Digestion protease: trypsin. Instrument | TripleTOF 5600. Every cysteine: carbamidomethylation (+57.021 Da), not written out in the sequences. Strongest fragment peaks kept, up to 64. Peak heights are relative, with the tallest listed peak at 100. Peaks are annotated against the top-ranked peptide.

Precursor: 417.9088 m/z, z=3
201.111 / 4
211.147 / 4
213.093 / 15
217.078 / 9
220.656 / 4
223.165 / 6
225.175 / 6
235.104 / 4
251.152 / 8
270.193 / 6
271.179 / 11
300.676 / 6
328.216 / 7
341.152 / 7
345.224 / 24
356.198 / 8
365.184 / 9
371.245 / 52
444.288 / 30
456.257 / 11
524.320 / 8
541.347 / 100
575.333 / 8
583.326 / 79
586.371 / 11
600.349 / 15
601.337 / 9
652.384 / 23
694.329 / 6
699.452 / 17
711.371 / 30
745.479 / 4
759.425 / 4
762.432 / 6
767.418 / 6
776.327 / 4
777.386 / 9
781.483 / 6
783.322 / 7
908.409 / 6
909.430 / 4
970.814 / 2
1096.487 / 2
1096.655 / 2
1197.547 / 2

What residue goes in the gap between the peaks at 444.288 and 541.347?
A difference of 97.059 is observed; it matches proline (P), residue mass 97.053.

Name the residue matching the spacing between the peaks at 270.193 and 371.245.
The observed gap, 101.052, agrees with the residue mass of threonine (T), 101.048.

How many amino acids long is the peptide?
11 amino acid residues.

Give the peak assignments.
345.224: y3, 444.288: y4, 541.347: y5, 271.179: y5^2, 270.193: b2, 371.245: b3, 583.326: b5, 711.371: b6, 356.198: b6^2, 524.320: y5-NH3, 652.384: y6-NH3, 767.418: y7-NH3

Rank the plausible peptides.
RLTPDQPVGLR, probability 99%

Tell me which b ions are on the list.
b2, b3, b5 and b6.